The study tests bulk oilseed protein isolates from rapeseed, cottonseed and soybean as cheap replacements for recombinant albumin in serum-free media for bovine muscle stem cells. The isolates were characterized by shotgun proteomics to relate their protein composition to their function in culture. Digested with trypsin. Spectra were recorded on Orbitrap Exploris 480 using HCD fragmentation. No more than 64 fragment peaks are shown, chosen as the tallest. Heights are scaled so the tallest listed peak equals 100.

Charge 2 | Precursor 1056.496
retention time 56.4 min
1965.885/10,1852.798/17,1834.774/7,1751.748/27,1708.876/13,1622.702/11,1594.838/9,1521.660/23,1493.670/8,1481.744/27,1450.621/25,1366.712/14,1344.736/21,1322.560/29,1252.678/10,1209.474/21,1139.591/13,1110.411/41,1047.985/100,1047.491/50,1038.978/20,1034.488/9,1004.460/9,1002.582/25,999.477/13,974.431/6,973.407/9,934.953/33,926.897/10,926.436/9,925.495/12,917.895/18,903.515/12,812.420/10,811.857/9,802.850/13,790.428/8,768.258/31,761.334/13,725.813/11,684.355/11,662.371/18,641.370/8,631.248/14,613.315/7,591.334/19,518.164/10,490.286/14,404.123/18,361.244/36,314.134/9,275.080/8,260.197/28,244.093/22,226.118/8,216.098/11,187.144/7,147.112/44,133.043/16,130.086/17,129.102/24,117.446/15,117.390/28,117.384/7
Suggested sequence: no reliable match
Measured neutral mass: 2110.977 Da